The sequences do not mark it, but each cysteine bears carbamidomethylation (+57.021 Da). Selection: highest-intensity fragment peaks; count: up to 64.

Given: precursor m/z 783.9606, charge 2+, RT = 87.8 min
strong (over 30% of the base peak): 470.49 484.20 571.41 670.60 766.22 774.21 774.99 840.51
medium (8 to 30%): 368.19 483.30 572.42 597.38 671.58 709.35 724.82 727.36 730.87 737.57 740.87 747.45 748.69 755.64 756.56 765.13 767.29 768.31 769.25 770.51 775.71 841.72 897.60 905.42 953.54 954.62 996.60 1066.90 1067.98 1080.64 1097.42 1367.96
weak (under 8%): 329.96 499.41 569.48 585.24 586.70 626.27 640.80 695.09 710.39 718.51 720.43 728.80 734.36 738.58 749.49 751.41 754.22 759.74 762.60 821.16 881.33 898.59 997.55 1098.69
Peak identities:
470.49,y4
571.41,y5 +T
670.60,y6 +V
840.51,y8 +GL
953.54,y9 +L
1066.90,y10 +L
1367.96,y13 +ADD
727.36,b7
897.60,b9 +GL
996.60,b10 +V
1097.42,b11 +T
368.19,b4-H2O
483.30,b5-H2O
484.20,b5-NH3
597.38,b6-NH3
709.35,b7-H2O
1080.64,b11-NH3
774.99,precursor-H2O 2+
572.42,y5 13C
671.58,y6 13C
898.59,b9 13C
954.62,y9 13C
997.55,b10 13C
1067.98,y10 13C
Peptide call: QAADDLLGLVTPILK [almost certain]
Calculated monoisotopic mass: 1565.9029 Da | Matched intensity: 56% | Precursor neutral mass: 1565.907 Da | Order not shown by the fragments: Q1-A2, A3-D5, G8-L9, P12-K15

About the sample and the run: The protease here was trypsin. These spectra were measured on LTQ Orbitrap Elite. The fragment scans are low resolution (about ±0.5 m/z).